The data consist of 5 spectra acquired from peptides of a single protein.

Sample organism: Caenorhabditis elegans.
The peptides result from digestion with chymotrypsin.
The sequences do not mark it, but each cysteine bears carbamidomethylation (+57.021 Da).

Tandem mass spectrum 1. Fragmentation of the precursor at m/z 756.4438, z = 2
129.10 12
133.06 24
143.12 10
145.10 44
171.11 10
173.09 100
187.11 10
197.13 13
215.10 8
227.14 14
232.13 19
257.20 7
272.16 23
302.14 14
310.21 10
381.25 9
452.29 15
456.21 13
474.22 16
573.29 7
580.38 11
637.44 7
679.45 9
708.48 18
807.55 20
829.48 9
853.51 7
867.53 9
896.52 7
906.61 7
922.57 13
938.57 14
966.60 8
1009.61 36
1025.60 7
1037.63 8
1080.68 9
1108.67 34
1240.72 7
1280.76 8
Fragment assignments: y1 +N = 133.06; y2 +V = 232.13; y12 = 1240.72; b2 +TA = 173.09; b3 +V = 272.16; b5 +SD = 474.22; b6 +V = 573.29; b8 +KK = 829.48; b10 +PV = 1025.60; b13 +IAA = 1280.76; y2-NH3 = 215.10; y9-NH3 = 922.57; b5-H2O = 456.21; a2 = 145.10; int. AV-CO = 143.12; int. AV = 171.11; int. VS = 187.11; int. PV = 197.13; int. KK = 257.20; int. VSD = 302.14; int. PVI = 310.21; int. PVIA = 381.25; int. PVIAA = 452.29
Call: TAVSDVKKPVIAAVN
Conf.: 99%

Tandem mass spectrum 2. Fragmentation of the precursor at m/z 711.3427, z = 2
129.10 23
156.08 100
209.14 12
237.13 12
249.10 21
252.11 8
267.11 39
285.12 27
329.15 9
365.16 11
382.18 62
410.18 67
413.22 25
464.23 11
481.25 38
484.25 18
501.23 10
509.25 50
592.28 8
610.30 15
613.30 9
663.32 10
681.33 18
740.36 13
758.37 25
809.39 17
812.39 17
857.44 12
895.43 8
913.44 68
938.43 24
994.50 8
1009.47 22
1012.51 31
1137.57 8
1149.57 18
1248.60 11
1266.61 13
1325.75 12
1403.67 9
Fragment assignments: y1 +H = 156.08; y2 +E = 285.12; y3 +K = 413.22; y4 +A = 484.25; y5 +E = 613.30; y7 +AQ = 812.39; y8 +T = 913.44; y9 +V = 1012.51; y10 +H = 1149.57; b4 = 410.18; b5 +V = 509.25; b6 +T = 610.30; b7 +A = 681.33; b8 +Q = 809.39; b9 +E = 938.43; b10 +A = 1009.47; b11 +K = 1137.57; b12 +E = 1266.61; y2-H2O = 267.11; y8-H2O = 895.43; y9-H2O = 994.50; b6-H2O = 592.28; b7-H2O = 663.32; b12-H2O = 1248.60; a4 = 382.18; a5 = 481.25; int. HV-CO = 209.14; int. HV = 237.13; int. NH = 252.11; int. AQE = 329.15
Call: TGNHVTAQEAKEH
Conf.: 99%

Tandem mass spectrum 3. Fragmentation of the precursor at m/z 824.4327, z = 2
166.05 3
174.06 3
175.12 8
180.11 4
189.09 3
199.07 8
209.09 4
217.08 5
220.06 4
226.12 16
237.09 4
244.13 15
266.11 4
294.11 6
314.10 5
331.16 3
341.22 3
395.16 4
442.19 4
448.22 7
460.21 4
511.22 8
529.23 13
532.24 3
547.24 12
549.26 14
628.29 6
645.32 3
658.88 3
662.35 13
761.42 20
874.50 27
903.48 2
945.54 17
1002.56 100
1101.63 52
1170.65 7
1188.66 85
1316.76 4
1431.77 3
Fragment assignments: y1 +R = 175.12; y4 +GSE = 448.22; y5 +T = 549.26; y6 +I = 662.35; y7 +V = 761.42; y8 +I = 874.50; y9 +A = 945.54; y10 +G = 1002.56; y11 +V = 1101.63; y12 +S = 1188.66; y13 +K = 1316.76; y13++ = 658.88; b2 +DT = 217.08; b4 +DK = 460.21; b5 +S = 547.24; y5-NH3 = 532.24; y6-NH3 = 645.32; y12-H2O = 1170.65; b2-H2O = 199.07; b3-H2O = 314.10; b4-H2O = 442.19; b5-H2O = 529.23; b6-H2O = 628.29; a2 = 189.09; int. DK = 244.13; int. DKS = 331.16; int. VGAI = 341.22
Call: DTDKSVGAIVITGSER
Conf.: 99%

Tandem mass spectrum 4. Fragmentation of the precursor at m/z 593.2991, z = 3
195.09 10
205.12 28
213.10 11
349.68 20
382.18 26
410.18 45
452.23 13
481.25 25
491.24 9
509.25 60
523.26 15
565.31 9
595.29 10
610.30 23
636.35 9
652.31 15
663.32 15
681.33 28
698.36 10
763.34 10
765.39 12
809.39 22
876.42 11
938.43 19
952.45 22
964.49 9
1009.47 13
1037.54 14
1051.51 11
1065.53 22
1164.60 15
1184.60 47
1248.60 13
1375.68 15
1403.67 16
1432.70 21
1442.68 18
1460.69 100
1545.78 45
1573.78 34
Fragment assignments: y2 +VS = 205.12; b4 = 410.18; b5 +V = 509.25; b6 +T = 610.30; b7 +A = 681.33; b8 +Q = 809.39; b9 +E = 938.43; b10 +A = 1009.47; b13 +KEH = 1403.67; b14 +G = 1460.69; b15 +I = 1573.78; b5-H2O = 491.24; b7-H2O = 663.32; b12-H2O = 1248.60; b14-H2O = 1442.68; a4 = 382.18; a5 = 481.25; a13 = 1375.68; a14 = 1432.70; a15 = 1545.78; int. HG = 195.09; int. NHVT = 452.23
Call: TGNHVTAQEAKEHGIVS
Conf.: 99%

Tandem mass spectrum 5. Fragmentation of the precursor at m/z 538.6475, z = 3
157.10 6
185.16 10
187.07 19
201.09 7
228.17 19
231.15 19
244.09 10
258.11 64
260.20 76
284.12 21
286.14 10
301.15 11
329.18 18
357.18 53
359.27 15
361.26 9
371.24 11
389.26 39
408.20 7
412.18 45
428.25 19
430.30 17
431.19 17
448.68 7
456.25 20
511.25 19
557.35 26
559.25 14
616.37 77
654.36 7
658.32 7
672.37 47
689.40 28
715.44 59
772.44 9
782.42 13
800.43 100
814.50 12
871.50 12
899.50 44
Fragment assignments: y2 +KL = 260.20; y3 +V = 359.27; y4 +A = 430.30; y6 +GE = 616.37; y7 +V = 715.44; y8 +V = 814.50; b3 +KIF = 389.26; b5 +PA = 557.35; b6 +D = 672.37; b7 +Q = 800.43; b8 +V = 899.50; b3-H2O = 371.24; b6-H2O = 654.36; b7-H2O = 782.42; a3 = 361.26; a7 = 772.44; a8 = 871.50; int. VG = 157.10; int. AD = 187.07; int. EA = 201.09; int. VK = 228.17; int. DQ = 244.09; int. GEA = 258.11; int. PAD = 284.12; int. VGE = 286.14; int. VGEA = 357.18; int. PADQ = 412.18; int. EAVK = 428.25; int. FPAD = 431.19; int. PADQV = 511.25
Call: KIFPADQVVGEAVKL
Conf.: 99%

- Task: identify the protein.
  Probable enoyl-CoA hydratase, mitochondrial (ech-6, P34559).

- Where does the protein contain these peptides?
  DTDKSVGAIVITGSER (75-90), TAVSDVKKPVIAAVN (119-133), TGNHVTAQEAKEH (192-204), TGNHVTAQEAKEHGIVS (192-208), KIFPADQVVGEAVKL (209-223).

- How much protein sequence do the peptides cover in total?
  63 out of 288 residues (22%).